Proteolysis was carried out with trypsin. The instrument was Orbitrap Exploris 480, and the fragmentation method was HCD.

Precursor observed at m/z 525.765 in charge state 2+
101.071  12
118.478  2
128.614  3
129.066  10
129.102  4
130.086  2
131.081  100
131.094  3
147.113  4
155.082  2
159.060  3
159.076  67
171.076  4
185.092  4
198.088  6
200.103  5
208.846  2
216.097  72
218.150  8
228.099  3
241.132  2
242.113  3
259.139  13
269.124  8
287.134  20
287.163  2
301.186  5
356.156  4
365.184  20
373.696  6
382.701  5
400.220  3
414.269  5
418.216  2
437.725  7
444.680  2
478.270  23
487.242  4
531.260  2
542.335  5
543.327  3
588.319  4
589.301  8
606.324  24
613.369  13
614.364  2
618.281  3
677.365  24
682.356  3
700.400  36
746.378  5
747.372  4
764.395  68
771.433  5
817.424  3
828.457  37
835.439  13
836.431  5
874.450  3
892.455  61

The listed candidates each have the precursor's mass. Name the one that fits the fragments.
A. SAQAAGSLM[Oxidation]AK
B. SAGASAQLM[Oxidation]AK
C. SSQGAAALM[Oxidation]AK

Option: B; peptide: SAGASAQLM[Oxidation]AK. Looking at matched b and y ions, we get 9 for A, 14 for B and 4 for C.

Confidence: 0.99
Peak identities:
101.071 imm Q
129.066 int AG
129.102 y1-H2O
130.086 y1-NH3
131.081 a2
147.113 y1
159.076 b2
198.088 b3-H2O
200.103 int AQ
216.097 b3
218.150 y2
259.139 a4
269.124 b4-H2O
287.134 b4
301.186 y3-CH4SO
356.156 b5-H2O
365.184 y3
373.696 y7-H2O^2
382.701 y7^2
400.220 int SAQL
414.269 y4-CH4SO
418.216 y8^2
437.725 y9-H2O^2
478.270 y4
589.301 y5-NH3
606.324 y5
613.369 y6-CH4SO
677.365 y6
700.400 y7-CH4SO
746.378 y7-H2O
747.372 y7-NH3
764.395 y7
771.433 y8-CH4SO
817.424 y8-H2O
828.457 y9-CH4SO
835.439 y8
874.450 y9-H2O
892.455 y9